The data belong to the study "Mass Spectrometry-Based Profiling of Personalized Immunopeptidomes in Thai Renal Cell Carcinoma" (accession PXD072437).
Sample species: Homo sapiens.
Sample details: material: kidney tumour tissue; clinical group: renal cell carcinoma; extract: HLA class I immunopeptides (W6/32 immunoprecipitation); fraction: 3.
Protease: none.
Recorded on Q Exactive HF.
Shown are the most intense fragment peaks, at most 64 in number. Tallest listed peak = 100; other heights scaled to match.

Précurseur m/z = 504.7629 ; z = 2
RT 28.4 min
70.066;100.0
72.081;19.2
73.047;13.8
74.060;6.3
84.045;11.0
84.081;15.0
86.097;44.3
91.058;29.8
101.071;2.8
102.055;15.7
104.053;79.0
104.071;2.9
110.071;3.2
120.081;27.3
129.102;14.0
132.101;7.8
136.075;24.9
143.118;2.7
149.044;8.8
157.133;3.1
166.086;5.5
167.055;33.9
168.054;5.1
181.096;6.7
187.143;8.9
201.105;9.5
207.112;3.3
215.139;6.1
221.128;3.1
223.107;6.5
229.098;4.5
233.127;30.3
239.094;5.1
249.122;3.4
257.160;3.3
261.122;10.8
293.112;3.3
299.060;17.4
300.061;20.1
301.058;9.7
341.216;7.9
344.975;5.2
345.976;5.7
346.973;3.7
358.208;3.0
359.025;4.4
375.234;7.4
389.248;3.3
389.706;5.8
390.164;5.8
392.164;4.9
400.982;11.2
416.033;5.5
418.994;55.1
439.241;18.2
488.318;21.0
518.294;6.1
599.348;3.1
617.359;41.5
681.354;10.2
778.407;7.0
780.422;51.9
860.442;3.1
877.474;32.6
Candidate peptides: {"MPYELTRV": 0.99}
Elemental formula: C45H73N11O13S | Precursor error: +0.2 ppm | Backbone bonds with an ion: 5 of 7 | Source protein: Receptor-type tyrosine-protein phosphatase F (PTPRF, P10586) | Species: Homo sapiens | Observed mass: 1007.511 Da | Order taken from the database: T6-V8
Peak labels:
| m/z | ion |
|---|---|
| 375.234 | y3 |
| 488.318 | y4 |
| 617.359 | y5 |
| 780.422 | y6 |
| 877.474 | y7 |
| 439.241 | y7++ |
| 229.098 | b2 |
| 392.164 | b3 |
| 257.160 | y2-NH3 |
| 358.208 | y3-NH3 |
| 599.348 | y5-H2O |
| 860.442 | y7-NH3 |
| 201.105 | a2 |
| 187.143 | internal LT-CO |
| 215.139 | internal LT |
| 233.127 | internal PY-CO |
| 261.122 | internal PY |
| 293.112 | internal YE |
| 390.164 | internal PYE |
| 70.066 | imm(P) |
| 72.081 | imm(V) |
| 74.060 | imm(T) |
| 84.045 | imm(E-H2O) |
| 86.097 | imm(L/I) |
| 102.055 | imm(E) |
| 104.053 | imm(M) |
| 136.075 | imm(Y) |